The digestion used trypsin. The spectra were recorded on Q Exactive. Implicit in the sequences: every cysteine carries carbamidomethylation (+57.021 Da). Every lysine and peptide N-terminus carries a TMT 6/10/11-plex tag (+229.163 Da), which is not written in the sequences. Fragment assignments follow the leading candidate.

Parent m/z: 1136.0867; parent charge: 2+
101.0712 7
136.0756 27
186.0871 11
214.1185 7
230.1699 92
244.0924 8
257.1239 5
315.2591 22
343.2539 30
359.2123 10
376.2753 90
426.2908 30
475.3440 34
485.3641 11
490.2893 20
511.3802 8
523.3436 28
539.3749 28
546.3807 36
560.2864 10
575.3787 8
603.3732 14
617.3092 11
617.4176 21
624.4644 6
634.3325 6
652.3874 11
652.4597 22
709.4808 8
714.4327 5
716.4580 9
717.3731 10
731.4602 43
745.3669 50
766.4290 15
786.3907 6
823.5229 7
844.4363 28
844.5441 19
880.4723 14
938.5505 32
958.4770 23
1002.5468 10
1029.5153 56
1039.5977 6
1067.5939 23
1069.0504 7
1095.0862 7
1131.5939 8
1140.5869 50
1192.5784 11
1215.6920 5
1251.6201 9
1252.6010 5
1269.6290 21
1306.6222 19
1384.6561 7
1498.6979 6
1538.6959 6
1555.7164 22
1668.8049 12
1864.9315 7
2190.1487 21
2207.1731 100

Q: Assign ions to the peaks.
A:
m/z 376.2753: y1
m/z 523.3436: y2
m/z 652.3874: y3
m/z 766.4290: y4
m/z 880.4723: y5
m/z 1140.5869: y7
m/z 1269.6290: y8
m/z 1384.6561: y9
m/z 1498.6979: y10
m/z 1555.7164: y11
m/z 1668.8049: y12
m/z 343.2539: b1
m/z 490.2893: b2
m/z 603.3732: b3
m/z 716.4580: b4
m/z 1002.5468: b7
m/z 1131.5939: b8
m/z 1251.6201: y8-18
m/z 1252.6010: y8-17
m/z 1538.6959: y11-17
m/z 1864.9315: y14-64
m/z 426.2908: b2-64
m/z 539.3749: b3-64
m/z 652.4597: b4-64
m/z 709.4808: b5-64
m/z 823.5229: b6-64
m/z 938.5505: b7-64
m/z 1067.5939: b8-64
m/z 315.2591: a1
m/z 575.3787: a3
m/z 136.0756: Y immonium
m/z 230.1699: intact tag

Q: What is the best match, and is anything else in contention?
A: LM[Oxidation]ILGNDEPYNNEFK
ID confidence: almost certain, 99%

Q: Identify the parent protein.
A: Probable quinol oxidase subunit 2 (qoxA, Q99V36), residues 323 to 337.

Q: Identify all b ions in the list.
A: b1, b2, b3, b4, b7 and b8.

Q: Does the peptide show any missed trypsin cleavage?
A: No missed cleavages.

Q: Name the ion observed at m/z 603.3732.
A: At m/z 603.3732 the ion is b3, which denotes the first 3 residues (LMI), charge 1+.